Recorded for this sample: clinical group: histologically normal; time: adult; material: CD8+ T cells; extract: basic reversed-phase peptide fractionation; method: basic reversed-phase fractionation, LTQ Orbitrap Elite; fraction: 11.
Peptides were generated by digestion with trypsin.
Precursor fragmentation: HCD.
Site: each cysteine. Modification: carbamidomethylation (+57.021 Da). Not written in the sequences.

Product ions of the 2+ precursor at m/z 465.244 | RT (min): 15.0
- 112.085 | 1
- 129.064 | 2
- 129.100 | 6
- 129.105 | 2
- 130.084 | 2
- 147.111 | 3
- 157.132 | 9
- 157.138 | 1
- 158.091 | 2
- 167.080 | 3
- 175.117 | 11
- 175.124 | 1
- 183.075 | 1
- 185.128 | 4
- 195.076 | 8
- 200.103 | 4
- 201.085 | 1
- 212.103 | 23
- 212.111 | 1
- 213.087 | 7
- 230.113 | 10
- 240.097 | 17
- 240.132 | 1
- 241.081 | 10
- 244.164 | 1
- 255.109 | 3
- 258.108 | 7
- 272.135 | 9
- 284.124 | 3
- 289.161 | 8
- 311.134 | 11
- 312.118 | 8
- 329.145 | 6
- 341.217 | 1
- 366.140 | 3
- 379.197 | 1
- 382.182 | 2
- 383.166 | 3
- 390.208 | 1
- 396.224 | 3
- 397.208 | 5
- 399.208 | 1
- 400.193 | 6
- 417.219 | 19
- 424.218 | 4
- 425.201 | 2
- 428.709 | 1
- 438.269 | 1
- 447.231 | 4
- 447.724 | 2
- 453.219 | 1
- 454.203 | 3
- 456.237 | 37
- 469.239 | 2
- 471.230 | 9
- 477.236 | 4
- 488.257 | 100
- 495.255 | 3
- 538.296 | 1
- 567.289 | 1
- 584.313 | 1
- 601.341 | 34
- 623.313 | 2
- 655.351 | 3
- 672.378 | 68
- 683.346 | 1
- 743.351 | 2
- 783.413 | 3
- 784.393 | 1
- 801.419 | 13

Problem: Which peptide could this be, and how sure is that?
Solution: QEAIAQNR
Assignment confidence: 0.99
Also possible: none found

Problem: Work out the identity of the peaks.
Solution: 112.085 imm(R-17), 157.132 internal AI-28, 158.091 y_1-17, 175.117 y_1, 183.075 internal EA-18, 185.128 internal AI, 200.103 internal AQ, 201.085 internal EA, 230.113 a_2, 240.097 b_2-18, 241.081 b_2-17, 258.108 b_2, 272.135 y_2-17, 289.161 y_2, 311.134 b_3-18, 312.118 b_3-17, 329.145 b_3, 399.208 y_3-18, 400.193 y_3-17, 417.219 y_3, 424.218 b_4-18, 425.201 b_4-17, 456.237 precursor-18(2+), 471.230 y_4-17, 488.257 y_4, 495.255 b_5-18, 584.313 y_5-17, 601.341 y_5, 623.313 b_6-18, 655.351 y_6-17, 672.378 y_6, 783.413 y_7-18, 784.393 y_7-17, 801.419 y_7

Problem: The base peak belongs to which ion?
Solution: The ion at m/z 488.257 is y_4, corresponding to the last 4 residues (AQNR), charge 1+.

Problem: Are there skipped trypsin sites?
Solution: No, none.